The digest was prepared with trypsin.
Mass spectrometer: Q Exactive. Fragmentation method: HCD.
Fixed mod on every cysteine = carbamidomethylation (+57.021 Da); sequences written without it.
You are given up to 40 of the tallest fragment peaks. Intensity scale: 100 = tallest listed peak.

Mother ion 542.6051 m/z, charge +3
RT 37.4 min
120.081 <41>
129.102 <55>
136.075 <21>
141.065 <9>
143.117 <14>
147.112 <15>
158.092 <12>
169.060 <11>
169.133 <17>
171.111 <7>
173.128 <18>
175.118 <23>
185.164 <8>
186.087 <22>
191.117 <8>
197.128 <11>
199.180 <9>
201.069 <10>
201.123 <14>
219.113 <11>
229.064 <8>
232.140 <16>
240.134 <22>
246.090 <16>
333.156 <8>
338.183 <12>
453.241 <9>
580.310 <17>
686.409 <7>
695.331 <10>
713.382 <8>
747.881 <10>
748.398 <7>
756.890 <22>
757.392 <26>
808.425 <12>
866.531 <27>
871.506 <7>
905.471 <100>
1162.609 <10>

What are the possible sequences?
  MNAFEKPLDEIYR: 0.99

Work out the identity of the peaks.
ion	m/z
Imm-F	120.081
Imm-Y	136.075
y1-NH3	158.092
y1	175.118
internal NA	186.087
internal AF-CO	191.117
internal AF	219.113
b2-NH3	229.064
b2	246.090
internal NAF	333.156
y2	338.183
y7²⁺	453.241
y4	580.310
y5	695.331
y12²⁺	747.881
y6	808.425
y7	905.471
y9	1162.609

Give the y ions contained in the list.
y1, y2, y4, y5, y6, y7, y9 and y12.